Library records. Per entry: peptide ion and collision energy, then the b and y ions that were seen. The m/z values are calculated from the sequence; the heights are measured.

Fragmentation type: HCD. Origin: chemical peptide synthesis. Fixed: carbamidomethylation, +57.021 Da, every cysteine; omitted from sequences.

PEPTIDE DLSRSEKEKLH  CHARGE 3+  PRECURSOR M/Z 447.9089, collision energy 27
156.077 366 y(1)
229.118 100 b(2)
269.161 67 y(2)
327.700 100 y(5)++
397.256 67 y(3)
473.235 33 b(8)++
526.298 133 y(4)
537.283 100 b(9)++
557.304 999 y(9)++
593.825 200 b(10)++
613.846 33 y(10)++
654.393 33 y(5)
688.326 100 b(6)

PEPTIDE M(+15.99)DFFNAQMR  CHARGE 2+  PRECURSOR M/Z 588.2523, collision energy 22
175.119 150 y(1)
263.070 629 b(2)
306.159 190 y(2)
383.687 20 y(6)++
410.138 679 b(3)
434.218 260 y(3)
457.221 50 y(7)++
505.255 310 y(4)
557.206 150 b(4)
619.298 699 y(5)
671.249 60 b(5)
742.286 80 b(6)
766.366 999 y(6)
870.345 40 b(7)
913.435 559 y(7)
1001.386 30 b(8)
1028.462 140 y(8)

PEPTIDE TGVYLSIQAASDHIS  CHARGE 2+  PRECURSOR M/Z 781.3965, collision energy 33
106.050 20 y(1)
110.071 160 H immonium
159.076 350 b(2)
219.134 40 y(2)
258.145 999 b(3)
356.193 310 y(3)
421.208 330 b(4)
471.220 70 y(4)
534.292 110 b(5)
558.252 240 y(5)
621.324 50 b(6)
629.289 230 y(6)
700.326 390 y(7)
828.385 330 y(8)
941.469 320 y(9)
1028.501 839 y(10)
1141.585 370 y(11)
1304.648 210 y(12)

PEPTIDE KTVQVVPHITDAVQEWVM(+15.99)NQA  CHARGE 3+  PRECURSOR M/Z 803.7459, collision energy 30
218.114 140 y(2)
230.150 40 b(2)
329.218 50 b(3)
332.156 190 y(3)
445.266 300 b(8)++
457.277 40 b(4)
479.192 240 y(4)
501.808 110 b(9)++
552.332 100 b(10)++
556.345 140 b(5)
578.260 80 y(5)
609.846 250 b(11)++
645.364 549 b(12)++
655.414 430 b(6)
694.898 390 b(13)++
752.466 30 b(7)
758.928 410 b(14)++
764.340 60 y(6)
823.449 999 b(15)++
889.525 70 b(8)
916.489 450 b(16)++
966.023 330 b(17)++
1002.609 60 b(9)
1039.541 120 b(18)++
1090.544 40 y(19)++